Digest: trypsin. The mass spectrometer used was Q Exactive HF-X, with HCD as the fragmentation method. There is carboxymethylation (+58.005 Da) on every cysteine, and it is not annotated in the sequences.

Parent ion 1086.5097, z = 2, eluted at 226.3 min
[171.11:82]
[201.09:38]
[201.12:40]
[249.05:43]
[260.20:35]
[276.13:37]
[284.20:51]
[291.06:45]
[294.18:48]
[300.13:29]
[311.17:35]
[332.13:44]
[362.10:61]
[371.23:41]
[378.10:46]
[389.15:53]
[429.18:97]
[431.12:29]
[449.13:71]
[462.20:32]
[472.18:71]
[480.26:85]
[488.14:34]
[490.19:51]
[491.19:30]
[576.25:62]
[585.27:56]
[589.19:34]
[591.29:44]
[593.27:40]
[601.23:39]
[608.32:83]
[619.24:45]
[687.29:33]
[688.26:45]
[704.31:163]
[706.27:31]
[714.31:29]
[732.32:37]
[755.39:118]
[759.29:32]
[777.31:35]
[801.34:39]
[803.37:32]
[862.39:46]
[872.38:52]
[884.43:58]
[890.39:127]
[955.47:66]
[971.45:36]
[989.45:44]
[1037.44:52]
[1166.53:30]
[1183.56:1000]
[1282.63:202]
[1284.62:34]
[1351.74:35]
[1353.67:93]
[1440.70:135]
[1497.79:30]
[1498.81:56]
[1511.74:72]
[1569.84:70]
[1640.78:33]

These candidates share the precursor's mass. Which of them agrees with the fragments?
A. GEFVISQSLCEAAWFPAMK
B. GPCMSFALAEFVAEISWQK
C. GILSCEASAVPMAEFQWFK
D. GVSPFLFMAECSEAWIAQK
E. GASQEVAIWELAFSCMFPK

C, peptide GILSCEASAVPMAEFQWFK. Tally of matched b and y ions: 0 for A, 0 for B, 18 for C, 0 for D and 0 for E.

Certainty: 99%
Identified fragments:
m/z 171.11: b2
m/z 201.09: internal EA
m/z 201.12: internal LS
m/z 249.05: internal SC
m/z 276.13: internal FQ
m/z 284.20: b3
m/z 291.06: internal CE
m/z 294.18: y2
m/z 300.13: internal PMA
m/z 332.13: internal MAE
m/z 371.23: b4
m/z 378.10: internal SCE
m/z 429.18: internal PMAE
m/z 449.13: internal SCEA
m/z 480.26: y3
m/z 576.25: internal PMAEF
m/z 591.29: y4-NH3
m/z 608.32: y4
m/z 704.31: internal PMAEFQ
m/z 714.31: b7-H2O
m/z 732.32: b7
m/z 755.39: y5
m/z 801.34: b8-H2O
m/z 872.38: b9-H2O
m/z 884.43: y6
m/z 890.39: b9
m/z 955.47: y7
m/z 971.45: b10-H2O
m/z 989.45: b10
m/z 1166.53: y9-NH3
m/z 1183.56: y9
m/z 1282.63: y10
m/z 1353.67: y11
m/z 1440.70: y12
m/z 1511.74: y13
m/z 1640.78: y14